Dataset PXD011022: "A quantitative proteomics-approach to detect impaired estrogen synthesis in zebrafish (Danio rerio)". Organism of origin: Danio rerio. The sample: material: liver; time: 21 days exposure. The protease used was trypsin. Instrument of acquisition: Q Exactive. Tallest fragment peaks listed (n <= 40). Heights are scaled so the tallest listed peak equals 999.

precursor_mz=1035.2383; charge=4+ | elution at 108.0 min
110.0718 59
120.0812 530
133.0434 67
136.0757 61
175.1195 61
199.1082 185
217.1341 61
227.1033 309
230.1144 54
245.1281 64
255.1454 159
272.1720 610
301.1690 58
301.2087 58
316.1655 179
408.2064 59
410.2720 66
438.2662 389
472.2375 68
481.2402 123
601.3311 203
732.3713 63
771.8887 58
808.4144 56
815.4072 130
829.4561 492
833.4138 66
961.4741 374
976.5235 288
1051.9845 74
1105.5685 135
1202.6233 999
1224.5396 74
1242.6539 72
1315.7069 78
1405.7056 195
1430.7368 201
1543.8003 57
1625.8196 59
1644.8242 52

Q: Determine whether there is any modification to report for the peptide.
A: Yes: a TMT 6/10/11-plex tag on the N-terminus, carbamidomethylation on C15 and carbamidomethylation on C17.

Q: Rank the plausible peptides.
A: (+229.16)-AHYMTQPLAYHTPDC(+57.02)SC(+57.02)QGFIDLPEFPFALEPR
Confidence: 99%

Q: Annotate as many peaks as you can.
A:
175.12	y1
272.17	y2
829.46	y7
976.52	y8
1105.57	y9
1202.62	y10
1315.71	y11
1430.74	y12
1543.80	y13
301.21	b1
438.27	b2
601.33	b3
301.17	b3^2+
732.37	b4
833.41	b5
961.47	b6
481.24	b6^2+
1242.65	b9
1405.71	b10
771.89	b11^2+
1051.98	b16^2+
1224.54	b19^2+
255.15	y2-17
815.41	b5-18
408.21	b5-18^2+
472.24	b6-18^2+
1625.82	b12-18
410.27	a2
199.11	int(TP)
217.13	int(FP-28)
227.10	int(PE)
230.11	int(TQ)
245.13	int(FP)
316.17	int(PFA)
110.07	imm H
120.08	imm F
133.04	imm C(cam)
136.08	imm Y

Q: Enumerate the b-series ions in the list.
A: b1, b2, b3, b4, b5, b6, b9, b10, b11, b16 and b19.